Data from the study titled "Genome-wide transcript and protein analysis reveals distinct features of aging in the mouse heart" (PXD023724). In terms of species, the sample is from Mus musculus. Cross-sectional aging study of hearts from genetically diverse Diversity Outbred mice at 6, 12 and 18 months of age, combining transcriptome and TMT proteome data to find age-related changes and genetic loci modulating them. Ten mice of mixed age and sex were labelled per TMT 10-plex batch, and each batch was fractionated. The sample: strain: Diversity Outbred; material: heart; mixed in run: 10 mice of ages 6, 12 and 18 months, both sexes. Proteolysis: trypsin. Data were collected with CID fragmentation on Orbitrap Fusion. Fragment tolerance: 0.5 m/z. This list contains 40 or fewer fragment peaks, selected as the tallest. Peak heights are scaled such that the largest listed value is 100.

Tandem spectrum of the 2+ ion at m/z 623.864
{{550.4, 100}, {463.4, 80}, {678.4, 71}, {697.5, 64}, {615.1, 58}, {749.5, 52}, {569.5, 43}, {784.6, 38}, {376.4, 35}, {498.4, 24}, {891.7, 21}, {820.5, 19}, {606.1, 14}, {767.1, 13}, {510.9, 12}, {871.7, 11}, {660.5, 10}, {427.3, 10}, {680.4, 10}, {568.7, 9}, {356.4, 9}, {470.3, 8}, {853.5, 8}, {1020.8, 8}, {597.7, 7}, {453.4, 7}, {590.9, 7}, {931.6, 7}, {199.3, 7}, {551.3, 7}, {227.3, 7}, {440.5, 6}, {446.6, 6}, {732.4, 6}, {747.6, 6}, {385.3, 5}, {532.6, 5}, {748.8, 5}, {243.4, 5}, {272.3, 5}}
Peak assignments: a2 (199.3), b2 (227.3), b3 (356.4), y1 (376.4), b4 (427.3), y2 (463.4), b5 (498.4), y8^2 (510.9), y3 (550.4), y3 13C (551.3), b6 (569.5), precursor-18^2 (615.1), y4-18 (660.5), y4 (678.4), b7-17 (680.4), b7 (697.5), y5-17 (732.4), y5 (749.5), b8 (784.6), y6 (820.5), b9-18 (853.5), b9 (871.7), y7 (891.7), y8 (1020.8)
Best match: LLEAAAQSSK(+229.16) (99%)
Mods: a TMT 6/10/11-plex tag on K10
Chemical formula: C51[13C]4H96N13[15N]O18
Calculated monoisotopic mass: 1245.7132 Da
Intensity explained: 86%
Cleavages seen: 8 of 9
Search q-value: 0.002
Source protein: Plectin (Plec, Q9QXS1)
Order not fixed by the main ion series: none